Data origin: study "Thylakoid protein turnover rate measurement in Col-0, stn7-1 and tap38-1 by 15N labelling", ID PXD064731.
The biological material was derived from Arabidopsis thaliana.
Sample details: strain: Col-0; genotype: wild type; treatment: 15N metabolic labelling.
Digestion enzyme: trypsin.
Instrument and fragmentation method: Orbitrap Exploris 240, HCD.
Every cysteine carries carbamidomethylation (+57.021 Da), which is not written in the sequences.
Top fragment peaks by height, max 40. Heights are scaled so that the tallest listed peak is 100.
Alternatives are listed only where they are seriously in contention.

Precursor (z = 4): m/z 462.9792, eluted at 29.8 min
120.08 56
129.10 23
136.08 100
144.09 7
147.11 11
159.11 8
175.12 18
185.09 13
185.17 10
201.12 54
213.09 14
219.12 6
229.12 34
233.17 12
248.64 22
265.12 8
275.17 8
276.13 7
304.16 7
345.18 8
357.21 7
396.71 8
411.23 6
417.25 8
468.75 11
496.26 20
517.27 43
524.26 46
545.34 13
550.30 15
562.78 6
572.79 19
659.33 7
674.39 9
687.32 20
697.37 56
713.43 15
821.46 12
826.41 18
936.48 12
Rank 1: NRD(-h2o)GVYEPDFEKLER - 0.85; or anything else - 0.15
Mods: dehydration on D3
Intensity explained: 57%
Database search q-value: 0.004
Precursor neutral mass: 1847.888 Da
Ions assigned: [(120.08, "imm F"), (136.08, "imm Y"), (175.12, "y1"), (185.09, "PD-CO internal"), (213.09, "PD internal"), (304.16, "y2"), (345.18, "y8+++"), (411.23, "y6++"), (417.25, "y3"), (468.75, "y7++"), (496.26, "a5"), (517.27, "y8++"), (524.26, "b5"), (545.34, "y4"), (572.79, "y9-H2O++"), (659.33, "a6"), (674.39, "y5"), (687.32, "b6"), (821.46, "y6"), (936.48, "y7")]